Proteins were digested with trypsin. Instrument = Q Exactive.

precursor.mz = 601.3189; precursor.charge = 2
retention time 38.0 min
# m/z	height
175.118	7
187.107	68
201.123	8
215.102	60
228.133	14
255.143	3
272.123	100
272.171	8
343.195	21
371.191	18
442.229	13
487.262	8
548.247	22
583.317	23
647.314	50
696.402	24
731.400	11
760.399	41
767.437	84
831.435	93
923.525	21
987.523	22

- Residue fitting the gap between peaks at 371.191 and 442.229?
  The residue matching the gap of 71.038 is alanine (A), residue mass 71.037.

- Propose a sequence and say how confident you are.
    DVGVAIVEM(+15.99)PR - 99%

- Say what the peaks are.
  175.118	y1
187.107	a2
215.102	b2
228.133	internal-GVA
255.143	y2-NH3
272.123	b3
272.171	y2
343.195	a4
371.191	b4
442.229	b5
548.247	y4
583.317	y5-CH4SO
647.314	y5
696.402	y6-CH4SO
760.399	y6
767.437	y7-CH4SO
831.435	y7
923.525	y9-CH4SO
987.523	y9

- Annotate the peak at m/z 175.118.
  Ion: y1. m/z: 175.118. Corresponds to the last residue (R), charge 1+.

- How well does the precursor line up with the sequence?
  Referenced to the computed m/z of 601.3159, the error is +5.0 ppm.